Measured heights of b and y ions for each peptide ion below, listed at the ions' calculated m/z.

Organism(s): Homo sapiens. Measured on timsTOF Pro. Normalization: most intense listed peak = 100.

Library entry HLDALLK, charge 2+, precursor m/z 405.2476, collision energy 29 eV
251.150 = 47 [b2+], 260.197 = 56 [y2+], 366.177 = 56 [b3+], 437.214 = 100 [b4+], 550.298 = 54 [b5+], 559.345 = 42 [y5+],
663.382 = 54 [b6+]

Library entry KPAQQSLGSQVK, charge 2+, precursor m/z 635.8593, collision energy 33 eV
518.293 = 100 [y5+], 553.309 = 85 [b5+], 631.377 = 73 [y6+], 718.409 = 59 [y7+], 810.447 = 50 [b8+], 846.468 = 47 [y8+],
974.527 = 48 [y9+], 1025.537 = 57 [b10+], 1045.564 = 55 [y10+], 1142.616 = 40 [y11+]

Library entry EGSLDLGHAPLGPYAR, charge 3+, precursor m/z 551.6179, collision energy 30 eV
387.219 = 60 [y7++], 506.272 = 46 [y4+], 519.778 = 100 [y10++], 563.294 = 35 [y5+], 576.320 = 55 [y11++], 633.833 = 79 [y12++],
676.378 = 41 [y6+], 690.375 = 51 [y13++], 704.349 = 56 [b14++], 733.891 = 66 [y14++], 739.867 = 74 [b15++], 762.402 = 59 [y15++],
773.430 = 22 [y7+], 844.468 = 22 [y8+], 981.526 = 29 [y9+], 1147.574 = 14 [b12+]

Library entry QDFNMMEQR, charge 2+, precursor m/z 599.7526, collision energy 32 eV
244.093 = 66 [b2+], 303.178 = 45 [y2+], 391.161 = 93 [b3+], 432.220 = 90 [y3+], 505.204 = 38 [b4+], 563.261 = 36 [y4+],
636.245 = 45 [b5+], 694.301 = 100 [y5+], 808.344 = 77 [y6+], 955.412 = 18 [y7+], 1070.439 = 38 [y8+]

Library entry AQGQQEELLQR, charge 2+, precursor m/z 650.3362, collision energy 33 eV
303.178 = 57 [y2+], 416.262 = 100 [y3+], 529.346 = 53 [y4+], 658.388 = 60 [y5+], 787.431 = 82 [y6+], 915.489 = 25 [y7+],
1043.548 = 41 [y8+], 1100.569 = 52 [y9+]

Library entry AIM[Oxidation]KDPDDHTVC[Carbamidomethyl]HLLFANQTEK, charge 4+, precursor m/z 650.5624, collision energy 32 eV
276.155 = 74 [y2+], 505.262 = 100 [y4+], 570.753 = 25 [b10++], 575.286 = 83 [b5+], 619.305 = 37 [y5+], 620.287 = 66 [b11++],
690.342 = 38 [y6+], 768.832 = 52 [b13++], 787.365 = 55 [b7+], 837.410 = 58 [y7+], 902.392 = 27 [b8+], 906.939 = 59 [y15++],
950.494 = 26 [y8+], 1012.978 = 27 [y17++], 1063.578 = 31 [y9+], 1200.637 = 14 [y10+], 1239.567 = 41 [b11+]